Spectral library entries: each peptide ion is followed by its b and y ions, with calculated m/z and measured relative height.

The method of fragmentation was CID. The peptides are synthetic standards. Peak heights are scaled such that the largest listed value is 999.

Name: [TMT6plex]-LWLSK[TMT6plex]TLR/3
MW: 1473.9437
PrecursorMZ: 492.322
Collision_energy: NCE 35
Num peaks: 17
175.119 203 y1
288.203 34 y2
343.254 152 b1
373.758 17 y4^2+
389.251 34 y3
417.274 68 y5^2+
473.816 102 y6^2+
529.334 203 b2
543.857 288 b5^2+
566.856 339 y7^2+
594.381 593 b6^2+
642.418 203 b3
650.923 999 b7^2+
729.450 51 b4
746.509 17 y4
833.541 17 y5
946.625 17 y6

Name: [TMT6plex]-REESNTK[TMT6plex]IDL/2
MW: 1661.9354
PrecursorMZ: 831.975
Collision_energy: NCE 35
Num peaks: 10
386.271 20 b1
515.314 10 b2
644.357 40 b3
652.372 60 b7^2+
708.914 70 b8^2+
717.471 40 y4
766.428 999 b9^2+
1019.593 30 y7
1148.636 10 y8
1277.679 10 y9

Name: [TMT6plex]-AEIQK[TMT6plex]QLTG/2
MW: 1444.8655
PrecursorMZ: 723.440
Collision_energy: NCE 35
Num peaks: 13
301.207 70 b1
430.250 220 b2
514.829 110 b5^2+
543.334 100 b3
578.858 849 b6^2+
635.400 999 b7^2+
671.393 140 b4
685.924 609 b8^2+
775.488 110 y5
903.546 130 y6
1016.630 140 y7
1028.651 30 b5
1145.673 90 y8

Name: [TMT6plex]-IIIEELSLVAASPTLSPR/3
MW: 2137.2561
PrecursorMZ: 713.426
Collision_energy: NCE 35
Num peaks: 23
272.172 60 y2
359.204 110 y3
472.288 20 y4
499.785 30 y10^2+
556.327 20 y11^2+
569.422 30 b3
599.843 60 y12^2+
656.385 999 y13^2+
670.388 559 y6
698.465 50 b4
720.906 10 y14^2+
757.420 420 y7
827.508 30 b5
828.457 290 y8
899.495 160 y9
940.592 40 b6
998.563 80 y10
1027.624 30 b7
1140.708 40 b8
1239.776 20 b9
1311.763 10 y13
1381.850 10 b11
1468.882 10 b12

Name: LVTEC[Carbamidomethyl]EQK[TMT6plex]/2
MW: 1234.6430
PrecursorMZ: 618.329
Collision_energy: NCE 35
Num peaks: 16
213.160 70 b2
314.207 70 b3
376.276 500 y1
397.207 220 y4^2+
443.250 60 b4
461.729 40 y5^2+
504.334 330 y2
512.253 999 y6^2+
561.787 50 y7^2+
603.281 90 b5
633.377 260 y3
732.323 100 b6
793.408 400 y4
860.382 150 b7
922.450 150 y5
1023.498 230 y6

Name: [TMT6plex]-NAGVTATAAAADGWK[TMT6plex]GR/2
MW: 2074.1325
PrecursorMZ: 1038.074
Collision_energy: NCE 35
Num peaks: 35
344.213 40 b1
415.250 40 b2
472.272 90 b3
571.340 110 b4
589.398 20 y3
672.388 80 b5
702.383 10 y12^2+
743.425 80 b6
752.907 10 y13^2+
775.478 20 y4
830.952 10 y15^2+
832.499 999 y5
844.473 80 b7
866.471 60 y16^2+
915.510 100 b8
922.507 30 b15^2+
947.526 60 y6
951.018 40 b16^2+
986.547 120 b9
1018.563 50 y7
1057.584 70 b10
1089.600 80 y8
1128.621 50 b11
1160.637 90 y9
1231.674 70 y10
1243.648 659 b12
1332.722 110 y11
1403.759 90 y12
1486.749 20 b14
1504.807 140 y13
1603.875 20 y14
1660.897 50 y15
1731.934 30 y16
1844.007 10 b15
1901.028 20 b16

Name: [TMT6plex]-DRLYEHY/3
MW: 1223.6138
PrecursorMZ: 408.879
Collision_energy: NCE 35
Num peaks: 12
182.081 170 y1
251.153 40 b2^2+
319.140 30 y2
345.197 50 b1
362.669 10 y5^2+
389.226 70 b4^2+
440.719 70 y6^2+
448.183 10 y3
453.748 639 b5^2+
522.277 999 b6^2+
611.246 10 y4
906.488 20 b5

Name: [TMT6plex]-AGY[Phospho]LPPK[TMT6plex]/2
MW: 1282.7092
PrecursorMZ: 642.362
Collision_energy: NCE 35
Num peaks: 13
301.207 220 b1
358.229 110 b2
376.276 460 y1
473.328 230 y2
492.262 10 y6^2+
570.381 999 y3
601.258 509 b3
683.465 200 y4
714.343 849 b4
811.395 90 b5
908.448 30 b6
926.495 120 y5
983.516 310 y6

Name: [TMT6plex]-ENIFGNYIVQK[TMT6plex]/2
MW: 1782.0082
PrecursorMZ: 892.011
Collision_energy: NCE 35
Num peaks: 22
359.213 290 b1
376.276 519 y1
473.256 619 b2
504.334 569 y2
586.340 639 b3
603.403 669 y3
655.887 20 y9^2+
712.909 30 y10^2+
716.487 430 y4
733.408 569 b4
790.430 210 b5
879.550 260 y5
904.473 370 b6
993.593 240 y6
1050.615 989 y7
1067.536 579 b7
1180.620 649 b8
1197.683 999 y8
1279.688 539 b9
1310.767 170 y9
1407.747 360 b10
1424.810 330 y10

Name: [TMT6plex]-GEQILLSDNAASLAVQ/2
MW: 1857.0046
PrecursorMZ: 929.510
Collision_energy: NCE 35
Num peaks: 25
317.182 130 y3
416.234 87 b2
430.266 261 y4
517.298 130 y5
544.293 521 b3
588.335 130 y6
657.377 347 b4
659.372 87 y7
770.461 391 b5
773.415 130 y8
883.545 999 b6
888.442 130 y9
970.577 130 b7
975.474 391 y10
1085.604 130 b8
1088.558 174 y11
1199.647 87 b9
1201.642 174 y12
1270.684 217 b10
1341.721 304 b11
1428.753 130 b12
1541.837 391 b13
1571.828 87 y15
1612.874 477 b14
1711.943 87 b15

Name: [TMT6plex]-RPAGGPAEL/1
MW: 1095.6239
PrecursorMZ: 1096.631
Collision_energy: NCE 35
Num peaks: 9
386.271 220 b1
486.256 10 y5
543.277 20 y6
554.361 40 b3
611.383 60 b4
668.404 70 b5
711.367 280 y8
836.494 190 b7
965.537 999 b8

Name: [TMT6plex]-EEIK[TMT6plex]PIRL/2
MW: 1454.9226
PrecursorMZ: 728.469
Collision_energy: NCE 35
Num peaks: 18
288.203 30 y2
359.213 170 b1
428.303 60 y5^2+
479.802 110 b4^2+
484.845 150 y6^2+
488.255 380 b2
498.340 230 y4
528.329 30 b5^2+
549.366 340 y7^2+
584.871 180 b6^2+
601.339 110 b3
662.921 999 b7^2+
855.598 220 y5
958.597 250 b4
968.682 320 y6
1055.650 10 b5
1097.724 210 y7
1168.734 80 b6

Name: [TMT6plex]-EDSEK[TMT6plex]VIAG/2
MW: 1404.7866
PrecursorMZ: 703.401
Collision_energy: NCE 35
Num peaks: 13
359.213 70 b1
474.240 370 b2
524.290 400 b5^2+
561.272 100 b3
573.824 639 b6^2+
630.366 939 b7^2+
665.885 999 b8^2+
690.314 110 b4
716.487 90 y5
845.529 50 y6
932.561 290 y7
1047.572 80 b5
1146.641 10 b6

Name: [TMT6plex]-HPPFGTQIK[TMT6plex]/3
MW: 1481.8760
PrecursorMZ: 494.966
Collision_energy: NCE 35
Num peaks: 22
309.213 20 y3^2+
354.705 140 b4^2+
359.737 20 y4^2+
367.229 609 b1
376.276 549 y1
383.216 100 b5^2+
433.740 100 b6^2+
461.782 20 y6^2+
464.282 40 b2
497.769 60 b7^2+
510.308 20 y7^2+
554.311 410 b8^2+
558.834 999 y8^2+
561.335 20 b3
617.418 180 y3
708.403 40 b4
718.466 20 y4
765.424 40 b5
775.488 80 y5
866.472 40 b6
922.556 10 y6
994.531 10 b7